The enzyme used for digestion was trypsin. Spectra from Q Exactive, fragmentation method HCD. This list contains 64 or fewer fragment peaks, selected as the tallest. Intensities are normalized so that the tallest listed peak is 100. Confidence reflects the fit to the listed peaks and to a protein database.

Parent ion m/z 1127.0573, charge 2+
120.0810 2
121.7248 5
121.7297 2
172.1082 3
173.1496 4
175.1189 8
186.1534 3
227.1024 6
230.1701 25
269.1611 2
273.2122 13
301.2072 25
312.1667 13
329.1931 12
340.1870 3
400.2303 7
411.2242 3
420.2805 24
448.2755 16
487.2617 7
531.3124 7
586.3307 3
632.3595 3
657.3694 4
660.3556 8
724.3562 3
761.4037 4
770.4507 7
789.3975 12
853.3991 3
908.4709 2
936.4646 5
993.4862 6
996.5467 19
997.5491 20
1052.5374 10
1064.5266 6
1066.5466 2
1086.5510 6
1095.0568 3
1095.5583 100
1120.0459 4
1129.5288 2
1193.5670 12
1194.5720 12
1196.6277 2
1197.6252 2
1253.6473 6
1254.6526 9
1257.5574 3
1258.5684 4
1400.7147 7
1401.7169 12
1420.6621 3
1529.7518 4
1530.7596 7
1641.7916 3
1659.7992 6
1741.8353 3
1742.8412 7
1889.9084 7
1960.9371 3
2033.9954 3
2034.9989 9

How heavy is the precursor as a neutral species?
By the relation M = (m/z − 1.00728) × 2, M is 2252.100 Da.

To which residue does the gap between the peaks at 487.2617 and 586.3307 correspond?
The observed gap, 99.0690, agrees with the residue mass of valine (V), 99.0684.

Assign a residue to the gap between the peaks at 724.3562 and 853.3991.
Gap 129.0429: glutamate (E), residue mass 129.0426.

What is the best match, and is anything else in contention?
[TMT6plex]-AFM[Oxidation]EEFGAEPELAVSAPGR
Confidence: 0.99

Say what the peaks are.
175.1189: y1 +R; 329.1931: y3 +PG; 400.2303: y4 +A; 487.2617: y5 +S; 586.3307: y6 +V; 657.3694: y7 +A; 770.4507: y8 +L; 996.5467: y10 +PE; 1196.6277: y12 +AE; 1253.6473: y13 +G; 1400.7147: y14 +F; 1529.7518: y15 +E; 301.2072: b1 +[TMT6plex]-A; 448.2755: b2 +F; 724.3562: b4 +M[Oxidation]E; 853.3991: b5 +E; 1257.5574: b9; 312.1667: y3-NH3; 1741.8353: y17-CH4SO; 531.3124: b3-CH4SO; 660.3556: b4-CH4SO; 789.3975: b5-CH4SO; 936.4646: b6-CH4SO; 993.4862: b7-CH4SO; 1064.5266: b8-CH4SO; 1193.5670: b9-CH4SO; 273.2122: a1; 420.2805: a2; 1095.0568: precursor-CH4SO 2+; 340.1870: internal PEL; 411.2242: internal PELA; 120.0810: imm(F); 230.1701: tag ion; 997.5491: y10 M+1; 1194.5720: b9-CH4SO M+1; 1197.6252: y12 M+1; 1254.6526: y13 M+1; 1258.5684: b9 M+1; 1401.7169: y14 M+1; 1530.7596: y15 M+1

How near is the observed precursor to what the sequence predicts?
Against the calculated m/z of 1127.0566, the error is +0.6 ppm.

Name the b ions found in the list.
b1, b2, b4, b5 and b9.

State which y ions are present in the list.
y1, y3, y4, y5, y6, y7, y8, y10, y12, y13, y14 and y15.

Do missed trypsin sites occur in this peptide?
No missed cleavages.